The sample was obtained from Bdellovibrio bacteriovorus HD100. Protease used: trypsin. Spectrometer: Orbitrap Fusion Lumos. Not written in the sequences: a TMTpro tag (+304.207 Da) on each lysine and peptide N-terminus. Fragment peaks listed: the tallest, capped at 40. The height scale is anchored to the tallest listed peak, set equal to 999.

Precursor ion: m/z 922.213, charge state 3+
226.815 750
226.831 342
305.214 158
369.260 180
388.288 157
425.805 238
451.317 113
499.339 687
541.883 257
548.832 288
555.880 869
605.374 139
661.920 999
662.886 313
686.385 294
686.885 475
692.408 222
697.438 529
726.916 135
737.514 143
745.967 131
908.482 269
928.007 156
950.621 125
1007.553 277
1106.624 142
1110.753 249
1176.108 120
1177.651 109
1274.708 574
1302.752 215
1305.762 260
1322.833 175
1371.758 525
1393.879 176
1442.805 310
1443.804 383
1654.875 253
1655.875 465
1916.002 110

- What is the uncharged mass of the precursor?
  Evaluating 3 × (m/z − 1.00728) gives 2763.617 Da.

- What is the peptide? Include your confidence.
  1. KIFLPDAPPAVVTDTVGFIR 0.99

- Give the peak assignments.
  {"cleaved tag": 305.214, "b1++": 369.260, "b2++": 425.805, "b3++": 499.339, "b4++": 555.880, "b6++": 661.920, "y13++": 686.385, "y13++ isotope": 686.885, "y6": 692.408, "b7++": 697.438, "b1": 737.514, "b8++": 745.967, "y8": 908.482, "y9": 1007.553, "y10": 1106.624, "b4": 1110.753, "y11": 1177.651, "y12": 1274.708, "b6": 1322.833, "y13": 1371.758, "b7": 1393.879, "y14": 1442.805, "y14 isotope": 1443.804, "y16": 1654.875, "y16 isotope": 1655.875}

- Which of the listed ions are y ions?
  y6, y8, y9, y10, y11, y12, y13, y14 and y16.